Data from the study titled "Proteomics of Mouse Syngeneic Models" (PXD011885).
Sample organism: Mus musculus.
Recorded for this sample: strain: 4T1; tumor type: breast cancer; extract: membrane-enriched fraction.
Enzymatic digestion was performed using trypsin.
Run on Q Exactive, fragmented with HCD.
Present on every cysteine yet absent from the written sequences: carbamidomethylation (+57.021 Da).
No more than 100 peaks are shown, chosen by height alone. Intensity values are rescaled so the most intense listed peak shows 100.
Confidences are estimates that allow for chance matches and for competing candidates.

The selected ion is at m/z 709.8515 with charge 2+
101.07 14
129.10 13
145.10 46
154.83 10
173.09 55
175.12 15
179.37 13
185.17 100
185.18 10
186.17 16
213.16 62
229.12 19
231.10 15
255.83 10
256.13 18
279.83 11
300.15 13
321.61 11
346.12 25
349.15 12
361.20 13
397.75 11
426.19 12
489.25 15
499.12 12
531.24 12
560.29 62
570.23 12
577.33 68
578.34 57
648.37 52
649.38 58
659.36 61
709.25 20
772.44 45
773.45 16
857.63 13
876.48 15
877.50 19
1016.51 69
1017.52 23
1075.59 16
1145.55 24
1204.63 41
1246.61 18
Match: TATEDELVAQWR (almost certain, 99%)
Chemical formula: C61H95N17O22; Precursor mass error: +3.3 ppm; Intensity explained: 41%; Cleavages seen: 9 of 11; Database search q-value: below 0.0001; Organism: Mus musculus; Precursor neutral mass: 1417.688 Da
Peak annotations: [(101.07, "imm(Q)"), (145.10, "a2"), (173.09, "b2"), (175.12, "y1"), (256.13, "b3-H2O"), (346.12, "TED internal"), (361.20, "y2"), (489.25, "y3"), (560.29, "y4"), (659.36, "y5"), (772.44, "y6"), (773.45, "y6 isotope"), (1016.51, "y8"), (1017.52, "y8 isotope"), (1145.55, "y9"), (1246.61, "y10")]